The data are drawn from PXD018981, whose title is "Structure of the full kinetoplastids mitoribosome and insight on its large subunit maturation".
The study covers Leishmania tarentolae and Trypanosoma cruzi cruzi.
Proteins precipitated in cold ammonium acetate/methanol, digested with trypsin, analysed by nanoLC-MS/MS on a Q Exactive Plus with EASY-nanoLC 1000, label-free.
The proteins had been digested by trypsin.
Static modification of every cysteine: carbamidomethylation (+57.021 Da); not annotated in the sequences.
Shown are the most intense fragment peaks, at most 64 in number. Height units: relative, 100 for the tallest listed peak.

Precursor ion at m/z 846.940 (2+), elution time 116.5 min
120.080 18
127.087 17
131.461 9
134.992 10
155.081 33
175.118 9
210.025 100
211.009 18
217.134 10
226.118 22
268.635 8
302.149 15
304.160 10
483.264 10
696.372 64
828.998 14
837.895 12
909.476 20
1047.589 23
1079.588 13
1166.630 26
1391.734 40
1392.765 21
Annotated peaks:
m/z 696.372: y12++
m/z 1391.734: y12
m/z 155.081: b2
m/z 1166.630: y10
m/z 226.118: internal PQ
m/z 909.476: y7
m/z 120.080: immonium F
m/z 127.087: a2
m/z 302.149: b3
m/z 1079.588: y9
Top candidate: GPFPQSGIFVDKWSK - fairly high
PTMs: none; Theoretical neutral mass: 1691.8671 Da; From protein: Putative thiosulfate sulfurtransferase, mitochondrial (C4B63_18g165, A0A2V2VMV5); Residues: 188-202; Neutral mass: 1691.865 Da; Order not shown by the fragments: G1-P2, P4-Q5, G7-I8, F9-K15